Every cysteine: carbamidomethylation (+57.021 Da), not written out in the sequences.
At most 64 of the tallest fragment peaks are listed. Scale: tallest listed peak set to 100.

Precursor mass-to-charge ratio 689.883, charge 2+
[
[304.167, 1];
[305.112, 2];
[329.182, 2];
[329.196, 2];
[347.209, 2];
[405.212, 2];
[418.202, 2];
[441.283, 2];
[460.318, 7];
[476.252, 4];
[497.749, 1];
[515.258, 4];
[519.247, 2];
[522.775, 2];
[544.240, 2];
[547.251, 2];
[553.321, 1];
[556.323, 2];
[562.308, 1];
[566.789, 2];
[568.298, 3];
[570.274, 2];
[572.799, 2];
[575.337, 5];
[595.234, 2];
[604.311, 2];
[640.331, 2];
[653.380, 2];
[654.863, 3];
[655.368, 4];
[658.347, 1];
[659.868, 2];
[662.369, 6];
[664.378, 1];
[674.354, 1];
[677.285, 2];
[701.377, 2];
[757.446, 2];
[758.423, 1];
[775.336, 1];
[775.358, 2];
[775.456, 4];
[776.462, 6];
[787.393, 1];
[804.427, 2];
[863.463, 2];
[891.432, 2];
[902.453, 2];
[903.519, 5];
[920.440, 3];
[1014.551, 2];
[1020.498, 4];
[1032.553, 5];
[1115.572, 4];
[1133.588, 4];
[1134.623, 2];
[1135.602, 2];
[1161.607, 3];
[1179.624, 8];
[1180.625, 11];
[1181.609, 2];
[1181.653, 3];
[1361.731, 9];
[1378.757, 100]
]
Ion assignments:
mz,ion
460.318,y4
575.337,y5 +D
662.369,y6 +S
775.456,y7 +L
903.519,y8 +Q
1032.553,y9 +E
1179.624,y10 +F
347.209,b3 +AKF
476.252,b4 +E
604.311,b5 +Q
804.427,b7 +LS
1020.498,b9 +DT
1133.588,b10 +L
757.446,y7-18
758.423,y7-17
1014.551,y9-18
1161.607,y10-18
329.196,b3-18
787.393,b7-17
1115.572,b10-18
1378.757,precursor
329.182,QLS internal
405.212,KFE internal
1180.625,y10 13C
Candidate peptides:
- AKFEQLSDTLVK [99%]
Elemental formula: C62H103N15O20; Explained intensity: 68%; Neutral mass: 1377.751 Da

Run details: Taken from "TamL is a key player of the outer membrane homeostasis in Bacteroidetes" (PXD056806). Sample species: Flavobacterium johnsoniae. Proteolytic enzyme: trypsin. For these measurements the instrument was timsTOF Pro.